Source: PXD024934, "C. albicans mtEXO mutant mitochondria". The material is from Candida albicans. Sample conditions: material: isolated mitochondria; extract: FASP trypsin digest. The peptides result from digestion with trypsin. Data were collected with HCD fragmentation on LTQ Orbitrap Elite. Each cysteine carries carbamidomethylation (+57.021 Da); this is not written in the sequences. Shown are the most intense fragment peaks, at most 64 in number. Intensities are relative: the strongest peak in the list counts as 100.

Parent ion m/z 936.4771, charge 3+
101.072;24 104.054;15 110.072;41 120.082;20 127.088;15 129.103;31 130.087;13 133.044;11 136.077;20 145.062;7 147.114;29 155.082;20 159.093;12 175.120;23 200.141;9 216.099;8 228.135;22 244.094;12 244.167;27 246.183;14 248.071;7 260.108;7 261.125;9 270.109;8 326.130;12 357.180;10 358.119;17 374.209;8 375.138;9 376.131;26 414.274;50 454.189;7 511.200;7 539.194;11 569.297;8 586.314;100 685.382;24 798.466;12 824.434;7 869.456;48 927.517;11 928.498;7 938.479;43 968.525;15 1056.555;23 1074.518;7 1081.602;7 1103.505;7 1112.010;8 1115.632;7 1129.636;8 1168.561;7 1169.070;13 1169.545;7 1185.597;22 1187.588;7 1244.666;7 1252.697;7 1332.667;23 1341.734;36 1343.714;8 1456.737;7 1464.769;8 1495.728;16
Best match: MGHQNNTGFNLEVLHTDGEAGILIVK
Conf.: high
Mods: none
Chemical formula: C122H195N35O39S
Precursor error: +0.8 ppm
Share of listed intensity explained: 21%
Bond coverage: 7 of 25
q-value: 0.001
From protein: Large ribosomal subunit protein uL3m (CAALFM_CR00490WA, A0A1D8PRP6)
Taxon: Candida albicans
Neutral mass: 2806.409 Da
Order taken from the database: M1-H3, N5-L14, T16-G21
Annotation:
* 101.07 = immonium Q
* 104.05 = immonium M
* 110.07 = immonium H
* 120.08 = immonium F
* 129.10 = y1-H2O
* 130.09 = y1-NH3
* 147.11 = y1
* 246.18 = y2
* 326.13 = b3
* 454.19 = b4
* 1112.01 = b21^2
* 1115.63 = y11
* 1252.70 = y12